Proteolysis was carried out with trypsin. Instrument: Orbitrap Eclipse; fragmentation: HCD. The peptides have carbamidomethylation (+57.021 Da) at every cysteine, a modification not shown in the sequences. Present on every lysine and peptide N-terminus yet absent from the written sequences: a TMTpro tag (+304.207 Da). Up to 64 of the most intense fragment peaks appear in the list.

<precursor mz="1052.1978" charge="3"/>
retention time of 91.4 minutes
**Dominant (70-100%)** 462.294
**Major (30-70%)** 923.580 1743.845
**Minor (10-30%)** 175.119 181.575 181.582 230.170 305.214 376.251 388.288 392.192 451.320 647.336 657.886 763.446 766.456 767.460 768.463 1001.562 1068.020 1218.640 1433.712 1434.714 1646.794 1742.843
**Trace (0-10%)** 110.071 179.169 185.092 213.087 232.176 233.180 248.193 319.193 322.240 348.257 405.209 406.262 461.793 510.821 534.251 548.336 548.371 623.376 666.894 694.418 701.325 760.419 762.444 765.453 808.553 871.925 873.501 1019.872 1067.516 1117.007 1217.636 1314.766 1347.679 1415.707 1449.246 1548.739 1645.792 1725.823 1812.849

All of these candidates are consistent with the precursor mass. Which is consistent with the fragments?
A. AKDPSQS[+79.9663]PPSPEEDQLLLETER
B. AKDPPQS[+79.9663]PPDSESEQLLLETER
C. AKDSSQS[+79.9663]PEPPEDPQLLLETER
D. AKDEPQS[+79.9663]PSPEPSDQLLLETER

Candidate B. Matched b and y fragment ions: 12 for A, 19 for B, 11 for C and 11 for D.

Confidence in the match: 99%
Annotated peaks: 175.12 = y1, 185.09 = internal DP-CO, 213.09 = internal DP, 305.21 = whole tag, 348.26 = a1, 376.25 = b1, 405.21 = y3, 462.29 = b3^2, 510.82 = b4^2, 534.25 = y4, 548.34 = internal KD, 623.38 = b6^2, 647.34 = y5, 657.89 = b7-H3PO4^2, 760.42 = y6, 808.55 = b2, 871.93 = y15^2, 873.50 = y7, 923.58 = b3, 1001.56 = y8, 1067.52 = y19-H3PO4^2, 1068.02 = y19-H3PO4^2 M+1, 1217.64 = y10, 1218.64 = y10 M+1, 1314.77 = b7-H3PO4, 1415.71 = y12-H2O, 1433.71 = y12, 1434.71 = y12 M+1, 1548.74 = y13, 1645.79 = y14, 1646.79 = y14 M+1, 1725.82 = y15-NH3, 1742.84 = y15, 1743.85 = y15 M+1